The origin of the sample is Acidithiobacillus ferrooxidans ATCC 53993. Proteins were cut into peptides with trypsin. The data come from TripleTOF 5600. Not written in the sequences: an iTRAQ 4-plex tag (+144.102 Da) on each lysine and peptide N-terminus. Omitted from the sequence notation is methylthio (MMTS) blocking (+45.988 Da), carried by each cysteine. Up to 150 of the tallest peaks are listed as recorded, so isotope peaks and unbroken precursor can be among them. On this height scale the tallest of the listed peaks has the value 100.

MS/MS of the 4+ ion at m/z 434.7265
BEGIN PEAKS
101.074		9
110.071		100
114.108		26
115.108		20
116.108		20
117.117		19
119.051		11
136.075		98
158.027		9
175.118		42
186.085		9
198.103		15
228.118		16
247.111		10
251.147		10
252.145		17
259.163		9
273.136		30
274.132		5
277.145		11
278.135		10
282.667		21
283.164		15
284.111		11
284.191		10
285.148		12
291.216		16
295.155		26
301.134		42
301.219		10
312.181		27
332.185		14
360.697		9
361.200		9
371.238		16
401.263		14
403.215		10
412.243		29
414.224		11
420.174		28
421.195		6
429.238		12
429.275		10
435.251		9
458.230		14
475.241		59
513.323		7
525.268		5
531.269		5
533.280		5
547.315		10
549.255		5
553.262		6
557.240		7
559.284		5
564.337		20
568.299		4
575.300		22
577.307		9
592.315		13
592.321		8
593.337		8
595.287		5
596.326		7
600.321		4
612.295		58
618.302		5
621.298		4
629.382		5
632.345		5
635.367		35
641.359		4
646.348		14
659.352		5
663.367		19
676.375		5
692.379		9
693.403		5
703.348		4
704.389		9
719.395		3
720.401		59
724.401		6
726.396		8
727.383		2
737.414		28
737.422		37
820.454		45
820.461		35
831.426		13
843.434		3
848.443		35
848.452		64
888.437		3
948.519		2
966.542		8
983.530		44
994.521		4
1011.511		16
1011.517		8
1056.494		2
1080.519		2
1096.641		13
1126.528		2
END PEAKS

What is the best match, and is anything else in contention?
RQYAGQYLHYHR (near certain)

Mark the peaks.
110.071: imm(H)
114.108: reporter
115.108: reporter
116.108: reporter
117.117: reporter
136.075: imm(Y)
175.118: y1
186.085: int GQ
295.155: y2-NH3
312.181: y2
332.185: b4++
360.697: b5++
412.243: b2-NH3
429.275: b2
475.241: y3
564.337: a3
575.300: b3-NH3
592.321: b3
612.295: y4
646.348: b4-NH3
663.367: b4
720.401: b5
820.454: a6
831.426: b6-NH3
848.452: b6
888.437: y6
1011.511: b7
1056.494: y8-NH3

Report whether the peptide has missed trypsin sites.
1 missed: after R1.

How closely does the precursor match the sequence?
The calculated m/z is 434.7279, so the error is -3.2 ppm.

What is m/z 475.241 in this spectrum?
m/z 475.241 is y3: the last 3 residues (YHR), charge 1+.

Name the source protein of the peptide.
Ribulose bisphosphate carboxylase (DN052_15030, A0A2W1KBX3), residues 277 to 288 (other genes whose proteins hold it: 1).